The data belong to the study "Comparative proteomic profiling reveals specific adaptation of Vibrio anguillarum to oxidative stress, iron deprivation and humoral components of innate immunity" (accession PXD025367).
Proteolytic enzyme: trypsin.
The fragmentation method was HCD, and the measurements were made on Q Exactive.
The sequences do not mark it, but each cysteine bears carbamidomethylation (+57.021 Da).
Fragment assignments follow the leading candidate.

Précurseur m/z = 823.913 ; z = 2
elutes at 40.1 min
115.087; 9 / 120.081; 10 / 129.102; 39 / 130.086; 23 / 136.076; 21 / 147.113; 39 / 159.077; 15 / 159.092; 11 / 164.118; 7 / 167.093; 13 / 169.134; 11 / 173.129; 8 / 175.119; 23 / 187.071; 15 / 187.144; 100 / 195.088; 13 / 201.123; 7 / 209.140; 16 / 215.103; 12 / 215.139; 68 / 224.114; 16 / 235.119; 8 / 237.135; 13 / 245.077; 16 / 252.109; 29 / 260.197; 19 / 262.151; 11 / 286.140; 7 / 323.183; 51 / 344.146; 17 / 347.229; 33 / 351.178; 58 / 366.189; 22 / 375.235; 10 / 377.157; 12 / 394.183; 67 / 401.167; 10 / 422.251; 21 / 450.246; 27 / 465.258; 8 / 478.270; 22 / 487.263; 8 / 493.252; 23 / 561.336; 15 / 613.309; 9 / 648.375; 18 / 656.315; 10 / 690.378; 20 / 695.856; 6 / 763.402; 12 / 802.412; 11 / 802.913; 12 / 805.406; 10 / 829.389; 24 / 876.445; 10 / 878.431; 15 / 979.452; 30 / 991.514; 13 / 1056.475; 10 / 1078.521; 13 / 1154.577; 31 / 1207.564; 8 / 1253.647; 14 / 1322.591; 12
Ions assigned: y1 147.11; y2 260.20; y3 347.23; y4 478.27; y6 648.38; y7 763.40; y8 878.43; y9 991.51; y10 1154.58; y11 1253.65; y12(2+) 695.86; b4 394.18; b5 493.25; b6 656.32; b10 1056.48; y1-H2O 129.10; y1-NH3 130.09; a1 115.09; a4 366.19; a5 465.26; int(GGH) 252.11; int(DGL) 286.14; int(IDD) 344.15; int(GGHV) 351.18; int(IDDG) 401.17; Imm-Y 136.08
Assignment: [Carbamyl]-VGGHVYIDDGLMSLK
Estimated confidence: fairly high
Also possible: none in contention
Modifications: carbamylation on the N-terminus
Elemental formula: C72H115N19O23S